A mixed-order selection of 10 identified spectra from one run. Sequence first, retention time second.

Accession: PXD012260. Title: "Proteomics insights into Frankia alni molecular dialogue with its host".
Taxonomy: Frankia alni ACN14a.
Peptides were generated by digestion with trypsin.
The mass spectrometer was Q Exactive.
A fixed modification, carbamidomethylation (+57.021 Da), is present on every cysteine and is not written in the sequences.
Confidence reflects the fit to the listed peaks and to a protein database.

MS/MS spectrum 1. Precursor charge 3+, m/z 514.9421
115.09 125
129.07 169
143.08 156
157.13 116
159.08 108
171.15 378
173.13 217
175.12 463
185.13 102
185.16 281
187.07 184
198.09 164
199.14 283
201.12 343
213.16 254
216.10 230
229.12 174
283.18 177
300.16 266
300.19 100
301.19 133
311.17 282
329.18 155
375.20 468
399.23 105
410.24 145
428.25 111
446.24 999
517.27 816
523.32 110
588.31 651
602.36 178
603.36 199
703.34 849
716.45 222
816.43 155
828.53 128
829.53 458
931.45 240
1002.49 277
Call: GASIVLADIDAAAAER, 0.99
Annotated peaks: 175.12 (y1 +R), 375.20 (y3 +AE), 446.24 (y4 +A), 517.27 (y5 +A), 588.31 (y6 +A), 703.34 (y7 +D), 816.43 (y8 +I), 931.45 (y9 +D), 1002.49 (y10 +A), 129.07 (b2 +GA), 216.10 (b3 +S), 329.18 (b4 +I), 428.25 (b5 +V), 198.09 (b3-18), 311.17 (b4-18), 410.24 (b5-18), 523.32 (b6-18), 301.19 (a4), 115.09 (internal AA-28), 143.08 (internal AA), 157.13 (internal LA-28), 159.08 (internal AS), 173.13 (internal SI-28), 185.13 (internal LA), 185.16 (internal IV-28), 187.07 (internal AD), 201.12 (internal SI), 213.16 (internal IV), 229.12 (internal DI), 300.16 (internal LAD), 300.19 (internal SIV), 399.23 (internal VLAD)
Retention time: 53.6 min

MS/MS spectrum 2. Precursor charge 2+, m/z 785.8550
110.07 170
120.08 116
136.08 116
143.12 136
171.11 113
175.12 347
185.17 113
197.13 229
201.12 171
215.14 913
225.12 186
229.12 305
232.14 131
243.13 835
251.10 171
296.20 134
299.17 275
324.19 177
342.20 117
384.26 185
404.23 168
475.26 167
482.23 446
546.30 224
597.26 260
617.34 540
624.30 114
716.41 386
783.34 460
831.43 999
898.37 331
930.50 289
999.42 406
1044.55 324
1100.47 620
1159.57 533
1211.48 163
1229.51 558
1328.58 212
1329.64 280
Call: ELVETTDWDSYGR, 0.99
Annotated peaks: 175.12 (y1 +R), 232.14 (y2 +G), 482.23 (y4 +SY), 597.26 (y5 +D), 783.34 (y6 +W), 898.37 (y7 +D), 999.42 (y8 +T), 1100.47 (y9 +T), 1229.51 (y10 +E), 1328.58 (y11 +V), 243.13 (b2 +EL), 342.20 (b3 +V), 225.12 (b2-18), 324.19 (b3-18), 215.14 (a2), 201.12 (internal VE-28), 229.12 (internal VE), 251.10 (internal SY), 136.08 (immonium Y)
Probable co-eluting peptide: AGIGLDNVDVAAATQR (2+, m/z 785.91): 299.17 (b4), 404.23 (y3), 475.26 (y4), 546.30 (y5), 617.34 (y6), 716.41 (y7), 831.43 (y8), 930.50 (y9), 1044.55 (y10), 1159.57 (y11)
Retention time: 46.5 min

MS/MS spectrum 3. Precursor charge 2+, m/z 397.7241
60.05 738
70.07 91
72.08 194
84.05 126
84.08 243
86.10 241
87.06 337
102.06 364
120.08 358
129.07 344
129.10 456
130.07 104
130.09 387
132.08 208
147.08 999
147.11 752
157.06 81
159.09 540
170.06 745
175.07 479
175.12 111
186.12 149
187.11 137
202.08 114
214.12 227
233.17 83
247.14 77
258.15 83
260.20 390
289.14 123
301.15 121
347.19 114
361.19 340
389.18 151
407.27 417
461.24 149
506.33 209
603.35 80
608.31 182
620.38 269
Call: SSNVFLK, 0.99
Annotated peaks: 147.11 (y1 +K), 260.20 (y2 +L), 407.27 (y3 +F), 506.33 (y4 +V), 620.38 (y5 +N), 175.07 (b2 +SS), 129.10 (y1-18), 130.09 (y1-17), 603.35 (y5-17), 157.06 (b2-18), 60.05 (a1), 147.08 (a2), 186.12 (internal NV-28), 202.08 (internal SN), 214.12 (internal NV), 247.14 (internal VF), 301.15 (internal SNV), 361.19 (internal NVF), 72.08 (immonium V), 84.08 (immonium K-17), 86.10 (immonium L/I), 87.06 (immonium N), 120.08 (immonium F)
Retention time: 28.4 min

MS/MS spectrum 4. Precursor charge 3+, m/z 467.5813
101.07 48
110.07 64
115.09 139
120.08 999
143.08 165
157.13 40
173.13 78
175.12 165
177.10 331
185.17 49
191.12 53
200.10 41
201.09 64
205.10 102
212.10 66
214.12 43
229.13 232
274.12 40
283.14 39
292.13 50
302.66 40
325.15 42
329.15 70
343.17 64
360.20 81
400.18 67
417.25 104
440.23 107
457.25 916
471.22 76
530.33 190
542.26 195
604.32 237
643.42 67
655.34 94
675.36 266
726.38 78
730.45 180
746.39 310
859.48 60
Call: AAAEQALAAFPNAR, 0.99
Annotated peaks: 175.12 (y1 +R), 360.20 (y3 +NA), 457.25 (y4 +P), 229.13 (y4^2), 604.32 (y5 +F), 302.66 (y5^2), 675.36 (y6 +A), 746.39 (y7 +A), 859.48 (y8 +L), 143.08 (b2 +AA), 214.12 (b3 +A), 471.22 (b5 +EQ), 542.26 (b6 +A), 655.34 (b7 +L), 726.38 (b8 +A), 440.23 (y4-17), 325.15 (b4-18), 115.09 (a2), 200.10 (internal QA), 201.09 (internal AE), 212.10 (internal PN), 283.14 (internal PNA), 329.15 (internal AEQ), 400.18 (internal AAEQ), 101.07 (immonium Q), 120.08 (immonium F)
Retention time: 41.9 min

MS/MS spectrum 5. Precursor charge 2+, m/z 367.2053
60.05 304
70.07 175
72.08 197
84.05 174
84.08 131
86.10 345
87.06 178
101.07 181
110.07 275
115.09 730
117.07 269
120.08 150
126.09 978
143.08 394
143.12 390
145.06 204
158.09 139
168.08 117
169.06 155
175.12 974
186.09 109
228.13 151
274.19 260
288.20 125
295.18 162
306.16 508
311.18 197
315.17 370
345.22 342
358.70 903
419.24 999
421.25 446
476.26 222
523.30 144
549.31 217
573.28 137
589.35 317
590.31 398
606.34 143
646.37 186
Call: GSGLLMR, 0.95
Annotated peaks: 175.12 (y1 +R), 306.16 (y2 +M), 419.24 (y3 +L), 589.35 (y5 +GL), 295.18 (y5^2), 145.06 (b2 +GS), 315.17 (b4 +GL), 158.09 (y1-17), 117.07 (a2), 358.70 (p-17^2), 60.05 (immonium S), 86.10 (immonium L/I)
Retention time: 17.1 min

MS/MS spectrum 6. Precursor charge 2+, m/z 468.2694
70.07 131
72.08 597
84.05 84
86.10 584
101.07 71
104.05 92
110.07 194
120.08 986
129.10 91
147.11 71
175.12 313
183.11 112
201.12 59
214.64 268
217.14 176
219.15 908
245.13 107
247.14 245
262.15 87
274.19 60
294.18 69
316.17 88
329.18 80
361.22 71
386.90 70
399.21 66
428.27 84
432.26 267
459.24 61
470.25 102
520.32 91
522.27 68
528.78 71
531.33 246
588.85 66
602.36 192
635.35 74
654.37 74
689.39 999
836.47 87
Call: VFSAVAVSR, 0.99
Annotated peaks: 175.12 (y1 +R), 262.15 (y2 +S), 361.22 (y3 +V), 432.26 (y4 +A), 531.33 (y5 +V), 602.36 (y6 +A), 689.39 (y7 +S), 836.47 (y8 +F), 247.14 (b2 +VF), 316.17 (b3-18), 219.15 (a2), 329.18 (internal SAVA), 72.08 (immonium V), 120.08 (immonium F)
Retention time: 31.3 min

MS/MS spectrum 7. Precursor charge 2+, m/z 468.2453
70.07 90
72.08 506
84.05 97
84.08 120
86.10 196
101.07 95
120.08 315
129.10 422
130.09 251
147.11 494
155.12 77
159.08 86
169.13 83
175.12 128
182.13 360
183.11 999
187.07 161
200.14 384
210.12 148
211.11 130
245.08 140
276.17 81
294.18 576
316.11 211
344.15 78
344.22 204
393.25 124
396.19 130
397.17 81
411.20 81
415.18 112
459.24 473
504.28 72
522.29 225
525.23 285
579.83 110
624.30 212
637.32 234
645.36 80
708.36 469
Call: QVADEVFK, 0.99
Annotated peaks: 147.11 (y1 +K), 294.18 (y2 +F), 393.25 (y3 +V), 522.29 (y4 +E), 637.32 (y5 +D), 708.36 (y6 +A), 129.10 (y1-18), 130.09 (y1-17), 276.17 (y2-18), 504.28 (y4-18), 210.12 (b2-18), 211.11 (b2-17), 396.19 (b4-18), 397.17 (b4-17), 525.23 (b5-18), 624.30 (b6-18), 101.07 (a1), 200.14 (a2), 459.24 (p-18^2), 159.08 (internal AD-28), 187.07 (internal AD), 245.08 (internal DE), 316.11 (internal ADE), 344.15 (internal DEV), 415.18 (internal VADE), 72.08 (immonium V), 84.05 (immonium E-18), 84.08 (immonium K-17), 120.08 (immonium F)
Retention time: 30.6 min

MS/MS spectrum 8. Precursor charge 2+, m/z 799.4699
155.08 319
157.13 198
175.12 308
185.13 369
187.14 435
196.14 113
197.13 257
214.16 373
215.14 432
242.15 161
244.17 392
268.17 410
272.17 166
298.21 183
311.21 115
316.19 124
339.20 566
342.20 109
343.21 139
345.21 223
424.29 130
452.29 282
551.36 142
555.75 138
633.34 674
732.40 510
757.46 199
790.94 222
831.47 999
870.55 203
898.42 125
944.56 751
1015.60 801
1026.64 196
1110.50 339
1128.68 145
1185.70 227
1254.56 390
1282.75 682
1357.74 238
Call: TLTPGLAIVVPFVDR, 0.99
Annotated peaks: 175.12 (y1 +R), 633.34 (y5), 732.40 (y6 +V), 831.47 (y7 +V), 944.56 (y8 +I), 1015.60 (y9 +A), 1128.68 (y10 +L), 1185.70 (y11 +G), 1282.75 (y12 +P), 215.14 (b2 +TL), 316.19 (b3 +T), 197.13 (b2-18), 187.14 (a2), 155.08 (internal PG), 242.15 (internal GLA), 268.17 (internal PGL), 339.20 (internal PGLA), 452.29 (internal PGLAI)
Probable co-eluting peptide: LAILDVMAEAIGSPDEMSAHAPR (3+, m/z 798.73): 185.13 (b2), 272.17 (y2), 298.21 (b3), 343.21 (y3), 898.42 (y8), 1110.50 (y10), 1254.56 (y12)
Retention time: 59.4 min

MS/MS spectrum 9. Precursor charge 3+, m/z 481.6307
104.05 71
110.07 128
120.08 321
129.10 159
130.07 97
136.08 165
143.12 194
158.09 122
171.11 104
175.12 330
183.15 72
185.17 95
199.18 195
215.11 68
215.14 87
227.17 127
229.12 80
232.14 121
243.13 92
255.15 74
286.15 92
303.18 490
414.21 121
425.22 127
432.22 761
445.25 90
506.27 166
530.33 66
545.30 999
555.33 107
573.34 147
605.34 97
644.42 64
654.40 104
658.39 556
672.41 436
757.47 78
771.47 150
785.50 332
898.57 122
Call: KVLMTVLLLEAGR, 0.99
Annotated peaks: 175.12 (y1 +R), 232.14 (y2 +G), 303.18 (y3 +A), 432.22 (y4 +E), 545.30 (y5 +L), 658.39 (y6 +L), 771.47 (y7 +L), 573.34 (b5), 672.41 (b6 +V), 785.50 (b7 +L), 898.57 (b8 +L), 158.09 (y1-17), 215.11 (y2-17), 286.15 (y3-17), 414.21 (y4-18), 555.33 (b5-18), 654.40 (b6-18), 644.42 (a6), 199.18 (internal LL-28), 215.14 (internal LE-28), 227.17 (internal LL), 243.13 (internal LE), 445.25 (internal VLMT), 104.05 (immonium M)
Retention time: 53.6 min

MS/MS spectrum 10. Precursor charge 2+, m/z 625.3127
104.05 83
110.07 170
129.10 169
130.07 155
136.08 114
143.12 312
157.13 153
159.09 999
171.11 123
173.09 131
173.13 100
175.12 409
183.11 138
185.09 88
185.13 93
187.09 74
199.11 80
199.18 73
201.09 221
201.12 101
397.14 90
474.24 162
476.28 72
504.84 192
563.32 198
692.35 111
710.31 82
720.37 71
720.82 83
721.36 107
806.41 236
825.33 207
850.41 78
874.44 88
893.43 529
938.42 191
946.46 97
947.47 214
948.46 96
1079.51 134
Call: GLWSNESTTVR, 0.99
Annotated peaks: 175.12 (y1 +R), 476.28 (y4 +TTV), 563.32 (y5 +S), 692.35 (y6 +E), 806.41 (y7 +N), 893.43 (y8 +S), 1079.51 (y9 +W), 171.11 (b2 +GL), 143.12 (a2), 173.13 (internal TV-28), 183.11 (internal TV-18), 201.12 (internal TV), 159.09 (immonium W)
Retention time: 34.9 min